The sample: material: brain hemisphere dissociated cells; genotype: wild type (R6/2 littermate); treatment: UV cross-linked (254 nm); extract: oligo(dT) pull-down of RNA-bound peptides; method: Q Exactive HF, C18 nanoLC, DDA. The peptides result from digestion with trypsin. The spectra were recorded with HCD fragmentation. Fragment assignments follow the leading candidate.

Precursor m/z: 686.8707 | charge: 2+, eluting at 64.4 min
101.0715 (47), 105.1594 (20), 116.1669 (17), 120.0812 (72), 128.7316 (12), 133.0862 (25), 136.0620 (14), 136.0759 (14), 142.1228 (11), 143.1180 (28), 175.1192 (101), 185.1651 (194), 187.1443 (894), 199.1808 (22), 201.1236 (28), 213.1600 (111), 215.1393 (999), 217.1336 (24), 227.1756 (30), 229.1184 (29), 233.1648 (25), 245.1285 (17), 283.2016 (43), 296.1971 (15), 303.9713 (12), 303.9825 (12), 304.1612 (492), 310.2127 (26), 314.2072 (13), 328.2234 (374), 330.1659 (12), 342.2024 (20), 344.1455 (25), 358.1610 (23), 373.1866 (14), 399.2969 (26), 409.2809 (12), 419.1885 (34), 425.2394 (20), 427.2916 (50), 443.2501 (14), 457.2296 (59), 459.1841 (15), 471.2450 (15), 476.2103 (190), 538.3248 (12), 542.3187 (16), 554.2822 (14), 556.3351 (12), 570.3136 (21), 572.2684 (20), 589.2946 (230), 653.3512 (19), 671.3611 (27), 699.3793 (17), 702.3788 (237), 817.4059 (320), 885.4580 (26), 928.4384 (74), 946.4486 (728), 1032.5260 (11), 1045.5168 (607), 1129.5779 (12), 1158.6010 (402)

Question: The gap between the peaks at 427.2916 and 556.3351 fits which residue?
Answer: Subtraction gives 129.0435, which matches the residue mass of glutamate (E) (129.0426).

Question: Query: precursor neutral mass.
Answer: 1371.727 Da, found by subtracting 1.00728 from the m/z and multiplying the difference by 2.

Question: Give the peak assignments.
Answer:
175.12 → y1
304.16 → y2
419.19 → y3
476.21 → y4
589.29 → y5
702.38 → y6
817.41 → y7
946.45 → y8
1045.52 → y9
1158.60 → y10
215.14 → b2
328.22 → b3
427.29 → b4
556.34 → b5
671.36 → b6
459.18 → y4-NH3
572.27 → y5-NH3
928.44 → y8-H2O
310.21 → b3-H2O
409.28 → b4-H2O
538.32 → b5-H2O
653.35 → b6-H2O
187.14 → a2
399.30 → a4
185.17 → int(LV-CO)
199.18 → int(LL-CO)
201.12 → int(VE-CO)
213.16 → int(LV)
227.18 → int(LL)
229.12 → int(VE)
342.20 → int(LVE)
344.15 → int(VED)
358.16 → int(EDI)
457.23 → int(LVED)
471.25 → int(EDIL)

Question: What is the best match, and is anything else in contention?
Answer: TLLVEDILGDER
Estimated probability: 0.99